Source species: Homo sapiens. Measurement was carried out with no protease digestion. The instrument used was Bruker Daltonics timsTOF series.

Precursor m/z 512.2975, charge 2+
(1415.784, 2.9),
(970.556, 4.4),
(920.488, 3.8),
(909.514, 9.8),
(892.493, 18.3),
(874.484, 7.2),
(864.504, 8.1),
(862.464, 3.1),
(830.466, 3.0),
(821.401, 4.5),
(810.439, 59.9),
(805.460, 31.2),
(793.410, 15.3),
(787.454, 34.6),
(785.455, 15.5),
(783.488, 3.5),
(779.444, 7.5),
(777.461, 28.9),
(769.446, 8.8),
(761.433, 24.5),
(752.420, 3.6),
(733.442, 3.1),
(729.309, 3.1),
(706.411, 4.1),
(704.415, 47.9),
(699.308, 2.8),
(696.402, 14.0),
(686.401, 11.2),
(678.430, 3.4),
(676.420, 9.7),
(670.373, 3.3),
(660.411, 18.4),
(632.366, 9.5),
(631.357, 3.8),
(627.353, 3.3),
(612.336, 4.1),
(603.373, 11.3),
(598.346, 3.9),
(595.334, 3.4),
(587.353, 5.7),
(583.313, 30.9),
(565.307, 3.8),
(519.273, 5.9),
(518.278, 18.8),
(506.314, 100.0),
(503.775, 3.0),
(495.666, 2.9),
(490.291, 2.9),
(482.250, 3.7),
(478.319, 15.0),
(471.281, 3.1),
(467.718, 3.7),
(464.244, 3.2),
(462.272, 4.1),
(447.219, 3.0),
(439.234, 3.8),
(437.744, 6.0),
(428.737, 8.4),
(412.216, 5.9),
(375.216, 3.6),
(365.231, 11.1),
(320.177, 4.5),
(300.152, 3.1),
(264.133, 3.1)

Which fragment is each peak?
320.177 (y3) | 518.278 (y5) | 631.357 (y6) | 506.314 (b4) | 603.373 (b5) | 704.415 (b6) | 805.460 (b7) | 892.493 (b8) | 375.216 (b3-H2O) | 686.401 (b6-H2O) | 787.454 (b7-H2O) | 874.484 (b8-H2O) | 437.744 (b8-H2O(2+)) | 478.319 (a4) | 676.420 (a6) | 777.461 (a7) | 864.504 (a8) | 300.152 (internal PTT) | 519.273 (y5+i)

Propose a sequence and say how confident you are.
#1 RHVLPTTSL	0.99

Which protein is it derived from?
CREB-regulated transcription coactivator 2 (CRTC2, Q53ET0), residues 379 to 387.

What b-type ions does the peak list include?
b4, b5, b6, b7 and b8.

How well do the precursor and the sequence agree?
The error is -6.7 ppm relative to the theoretical m/z of 512.3009.